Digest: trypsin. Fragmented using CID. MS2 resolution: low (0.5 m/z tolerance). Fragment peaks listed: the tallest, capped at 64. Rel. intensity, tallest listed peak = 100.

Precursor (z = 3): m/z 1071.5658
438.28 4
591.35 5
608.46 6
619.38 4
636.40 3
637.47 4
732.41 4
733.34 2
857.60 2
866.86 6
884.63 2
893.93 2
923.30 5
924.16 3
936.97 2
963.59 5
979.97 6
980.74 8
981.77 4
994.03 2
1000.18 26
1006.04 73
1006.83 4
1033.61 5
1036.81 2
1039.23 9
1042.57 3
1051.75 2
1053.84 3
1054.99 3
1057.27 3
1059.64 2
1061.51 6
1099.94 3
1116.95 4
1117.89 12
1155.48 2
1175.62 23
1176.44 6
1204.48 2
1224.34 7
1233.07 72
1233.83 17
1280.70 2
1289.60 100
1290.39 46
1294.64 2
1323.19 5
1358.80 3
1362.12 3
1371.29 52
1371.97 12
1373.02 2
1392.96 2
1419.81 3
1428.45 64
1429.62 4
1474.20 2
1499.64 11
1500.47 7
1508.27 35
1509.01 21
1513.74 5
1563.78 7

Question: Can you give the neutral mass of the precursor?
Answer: Result 3211.676 Da; calc: (m/z − 1.00728) × 3.

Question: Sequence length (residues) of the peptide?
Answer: 26 residues.

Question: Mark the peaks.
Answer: {"591.35": "y5-NH3", "608.46": "y5", "636.40": "b5", "923.30": "y15^2", "963.59": "y8-NH3", "980.74": "y8", "981.77": "y8+i", "1117.89": "y18^2", "1175.62": "y19^2", "1233.07": "y20^2", "1289.60": "y21^2", "1499.64": "y24-NH3^2", "1508.27": "y24^2"}

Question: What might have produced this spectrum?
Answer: {"VVC(+57.02)NYLDDIYLIEEMLLK(+8.01)QEDVQLIK(+8.01)": "secure, 99%"}

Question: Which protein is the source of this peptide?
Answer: Uncharacterized protein (NWMN_2405, A0A0H3KAI5), residues 113 to 138.

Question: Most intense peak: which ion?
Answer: m/z 1289.60 is due to y21^2, that is, the last 21 residues (LDDIYLIEEMLLKQEDVQLIK), charge 2+.